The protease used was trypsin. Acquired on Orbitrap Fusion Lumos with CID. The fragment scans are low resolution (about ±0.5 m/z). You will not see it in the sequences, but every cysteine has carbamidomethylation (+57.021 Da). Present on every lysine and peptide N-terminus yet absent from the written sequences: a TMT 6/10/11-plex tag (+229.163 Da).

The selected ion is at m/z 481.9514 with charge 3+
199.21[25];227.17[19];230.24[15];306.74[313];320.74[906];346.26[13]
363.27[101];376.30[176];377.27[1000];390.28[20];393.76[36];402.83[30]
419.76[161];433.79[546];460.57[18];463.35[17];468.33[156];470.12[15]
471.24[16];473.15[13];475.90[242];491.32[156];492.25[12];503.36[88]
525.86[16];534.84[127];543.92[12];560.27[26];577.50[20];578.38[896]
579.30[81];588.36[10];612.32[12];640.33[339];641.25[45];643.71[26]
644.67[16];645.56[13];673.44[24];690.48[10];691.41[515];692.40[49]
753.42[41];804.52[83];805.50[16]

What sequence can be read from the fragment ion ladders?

A neutral mass of 1442.832 Da follows from the precursor at m/z 481.9514 with charge 3+.

y ions: C-terminus first, starting mass water plus a proton (19.018):
y1 376.30: +357.28 = K(+229.16)
y2 491.32: +115.02 = D
y3 578.38: +87.06 = S
y4 691.41: +113.03 = L/I
y5 804.52: +113.11 = L/I
End of the y ladder to MH+: 639.32 = a gap that this step does not resolve

b-ion series, N-terminus onward, starting at 1.007 (a proton):
b2 503.36: +502.35 = tentatively C(+57.02) + L/I, or S + W, after taking off the terminal +229.16, order unknown
b3 640.33: +136.97 = H
b4 753.42: +113.09 = L/I

Putting the steps together: <502.35>HLLSDK. This is not a full sequence. Mass does not tell L from I, so L stands for either.

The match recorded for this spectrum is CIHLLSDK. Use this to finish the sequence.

502.35 = [+229.1629]-C[+57.0215]I (calculated 502.278)
Peptide mass: 1442.832 Da (calculated).

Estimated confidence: 0.99
Peaks accounted for: {"y1": 376.30, "y2": 491.32, "y3": 578.38, "y4": 691.41, "y5": 804.52, "y5²⁺": 402.83, "b2": 503.36, "b3": 640.33, "b3²⁺": 320.74, "b4": 753.42, "b4²⁺": 377.27, "b5²⁺": 433.79, "b7²⁺": 534.84, "y3-H2O": 560.27, "y4-H2O": 673.44, "y5-H2O²⁺": 393.76, "b6-H2O²⁺": 468.33, "parent-H2O³⁺": 475.90, "y2 13C": 492.25, "y3 13C": 579.30, "b3 13C": 641.25, "y4 13C": 692.40, "y5 13C": 805.50}